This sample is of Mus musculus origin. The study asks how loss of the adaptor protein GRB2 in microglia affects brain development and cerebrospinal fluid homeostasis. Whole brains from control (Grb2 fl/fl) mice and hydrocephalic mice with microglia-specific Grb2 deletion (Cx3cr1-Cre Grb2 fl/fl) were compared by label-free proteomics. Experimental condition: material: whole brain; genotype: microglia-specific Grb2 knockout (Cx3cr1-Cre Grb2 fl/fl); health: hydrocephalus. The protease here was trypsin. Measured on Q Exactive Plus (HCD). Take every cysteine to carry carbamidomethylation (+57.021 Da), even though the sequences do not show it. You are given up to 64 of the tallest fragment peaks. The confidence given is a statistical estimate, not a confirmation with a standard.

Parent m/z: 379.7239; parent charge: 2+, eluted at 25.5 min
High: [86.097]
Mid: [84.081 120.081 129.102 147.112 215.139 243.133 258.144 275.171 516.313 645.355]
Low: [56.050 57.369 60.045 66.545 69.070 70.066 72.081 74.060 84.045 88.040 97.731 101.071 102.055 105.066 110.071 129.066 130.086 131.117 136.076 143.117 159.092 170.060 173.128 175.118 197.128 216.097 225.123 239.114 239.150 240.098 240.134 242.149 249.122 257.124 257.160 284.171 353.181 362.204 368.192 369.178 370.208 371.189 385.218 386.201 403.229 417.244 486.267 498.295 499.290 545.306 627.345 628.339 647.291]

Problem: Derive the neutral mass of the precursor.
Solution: M = (m/z − 1.00728) × 2 = 757.433 Da.

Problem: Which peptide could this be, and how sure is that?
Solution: LELQAGK
Probability: 0.99

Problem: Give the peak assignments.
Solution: 84.045 Imm-E-H2O, 84.081 Imm-K-NH3, 86.097 Imm-L/I, 101.071 Imm-Q, 102.055 Imm-E, 129.066 internal AG, 129.102 y1-H2O, 130.086 y1-NH3, 147.112 y1, 215.139 a2, 225.123 b2-H2O, 242.149 internal LQ, 243.133 b2, 257.124 internal QAG, 257.160 y3-H2O, 258.144 y3-NH3, 275.171 y3, 353.181 internal ELQ-H2O, 370.208 internal LQAG, 371.189 internal ELQ, 385.218 y4-H2O, 386.201 y4-NH3, 403.229 y4, 499.290 y5-NH3, 516.313 y5, 627.345 y6-H2O, 645.355 y6

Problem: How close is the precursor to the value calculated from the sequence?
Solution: A theoretical m/z of 379.7240 puts the error at -0.2 ppm.

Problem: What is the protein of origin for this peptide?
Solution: Glucosidase 2 subunit beta (Prkcsh, O08795), residues 160 to 166.

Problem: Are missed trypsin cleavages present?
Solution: Zero.

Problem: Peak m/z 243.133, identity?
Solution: The ion observed at m/z 243.133 is b2. It represents the first 2 residues (LE), charge 1+.